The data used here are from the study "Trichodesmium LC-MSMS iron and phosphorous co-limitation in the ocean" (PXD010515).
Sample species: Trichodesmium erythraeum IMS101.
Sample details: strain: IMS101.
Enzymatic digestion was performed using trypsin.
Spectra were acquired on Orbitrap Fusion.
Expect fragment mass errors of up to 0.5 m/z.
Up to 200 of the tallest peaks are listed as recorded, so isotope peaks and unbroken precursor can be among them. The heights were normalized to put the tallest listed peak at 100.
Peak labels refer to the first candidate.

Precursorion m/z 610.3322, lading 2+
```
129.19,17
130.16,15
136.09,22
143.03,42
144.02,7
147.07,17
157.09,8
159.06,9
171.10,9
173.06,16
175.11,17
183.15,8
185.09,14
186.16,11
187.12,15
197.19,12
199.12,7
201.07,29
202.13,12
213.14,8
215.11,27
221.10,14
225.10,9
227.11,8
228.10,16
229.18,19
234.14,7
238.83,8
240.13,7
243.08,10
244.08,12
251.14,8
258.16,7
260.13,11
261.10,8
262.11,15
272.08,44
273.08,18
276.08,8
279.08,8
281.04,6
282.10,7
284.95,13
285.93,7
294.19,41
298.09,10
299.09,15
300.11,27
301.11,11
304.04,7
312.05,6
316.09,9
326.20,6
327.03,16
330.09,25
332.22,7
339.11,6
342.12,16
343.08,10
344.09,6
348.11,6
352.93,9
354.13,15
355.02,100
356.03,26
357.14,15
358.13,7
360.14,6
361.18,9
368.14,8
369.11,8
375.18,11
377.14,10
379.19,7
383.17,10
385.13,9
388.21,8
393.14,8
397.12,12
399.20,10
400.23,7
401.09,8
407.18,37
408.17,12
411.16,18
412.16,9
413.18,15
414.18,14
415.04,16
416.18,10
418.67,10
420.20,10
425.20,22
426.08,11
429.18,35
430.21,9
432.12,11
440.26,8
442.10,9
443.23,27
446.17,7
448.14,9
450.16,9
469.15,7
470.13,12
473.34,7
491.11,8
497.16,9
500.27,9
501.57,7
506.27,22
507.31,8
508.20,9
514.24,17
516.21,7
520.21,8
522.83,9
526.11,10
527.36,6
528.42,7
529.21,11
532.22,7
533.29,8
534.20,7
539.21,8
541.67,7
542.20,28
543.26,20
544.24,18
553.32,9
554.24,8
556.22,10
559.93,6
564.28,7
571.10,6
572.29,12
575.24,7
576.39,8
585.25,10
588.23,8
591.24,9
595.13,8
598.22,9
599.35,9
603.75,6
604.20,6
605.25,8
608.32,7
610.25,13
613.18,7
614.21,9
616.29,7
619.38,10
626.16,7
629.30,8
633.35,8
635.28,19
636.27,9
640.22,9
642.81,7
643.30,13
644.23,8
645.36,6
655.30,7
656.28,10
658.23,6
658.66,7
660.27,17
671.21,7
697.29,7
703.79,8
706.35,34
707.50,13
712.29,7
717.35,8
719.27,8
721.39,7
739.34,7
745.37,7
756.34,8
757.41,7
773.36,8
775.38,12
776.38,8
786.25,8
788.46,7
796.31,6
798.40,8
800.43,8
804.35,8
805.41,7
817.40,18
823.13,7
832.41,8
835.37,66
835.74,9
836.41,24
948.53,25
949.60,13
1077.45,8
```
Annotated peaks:
y1+ +K	147.07
y2+ +F	294.19
y3+ +I	407.18
y4+ +V	506.27
y5+ +E	635.28
y6+ +A	706.35
y7+ +E	835.37
y8+ +I	948.53
y9+ +E	1077.45
b2+ +AA	143.03
b3+ +E	272.08
b4+ +I	385.13
b5+ +E	514.24
b6+ +A	585.25
y2-H2O+	276.08
y7-H2O+	817.40
a3+	244.08
y3+ iso1	408.17
y4+ iso1	507.31
y5+ iso1	636.27
y6+ iso1	707.50
y8+ iso1	949.60
Suggested sequence: AAEIEAEVIFK 99%
Chemical formula: C56H90N12O18
Monoisotopic mass: 1218.6496 Da
Error: +0.2 ppm
Backbone bonds with an ion: 9 of 10
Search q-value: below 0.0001
From protein: Uridylate kinase (pyrH, Q10Y48)
Precursor neutral mass: 1218.650 Da
Order not fixed by the main ion series: none